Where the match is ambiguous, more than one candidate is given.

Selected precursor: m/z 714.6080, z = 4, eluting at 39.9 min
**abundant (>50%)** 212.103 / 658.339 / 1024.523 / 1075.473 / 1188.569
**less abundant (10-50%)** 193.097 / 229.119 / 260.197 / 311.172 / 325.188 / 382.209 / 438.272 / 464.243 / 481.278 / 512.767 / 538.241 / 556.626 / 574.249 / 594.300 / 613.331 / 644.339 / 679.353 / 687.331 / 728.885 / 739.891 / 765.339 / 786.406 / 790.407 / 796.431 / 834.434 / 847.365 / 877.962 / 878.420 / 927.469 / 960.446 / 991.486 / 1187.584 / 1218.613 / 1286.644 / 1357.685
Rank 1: IDC[+71.0371]VSKNEDIPNVAVYPHNGMIDLK
Chance of being right: 70%
Alternative assignments: something else [30%]
Annotated peaks: internal PN 212.103, b2 229.119, y2 260.197, internal PNV 311.172, internal IPN 325.188, internal PNVA 382.209, y8²⁺ 464.243, internal PNVAV 481.278, y9²⁺ 512.767, b9²⁺ 538.241, y15³⁺ 556.626, y10²⁺ 594.300, internal PNVAVY 644.339, y12²⁺ 679.353, y13²⁺ 728.885, y7 790.407, y15²⁺ 834.434, y8 927.469, b8 960.446, y9 1024.523, b9 1075.473, y10 1187.584, b10 1188.569, y22-NH3²⁺ 1218.613, y11 1286.644, y12 1357.685

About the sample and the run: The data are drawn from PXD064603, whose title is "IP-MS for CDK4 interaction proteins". The sample originates from Homo sapiens. Experimental condition: strain: HEK-293T; material: cells; genotype: Flag-CDK4 overexpression; treatment: anti-Flag immunoprecipitation; time: 48 h after transfection; extract: Flag M2-agarose pull-down, SDS-PAGE. The enzyme used for digestion was trypsin. Instrument used: Orbitrap Fusion Lumos. Fragmentation used: HCD.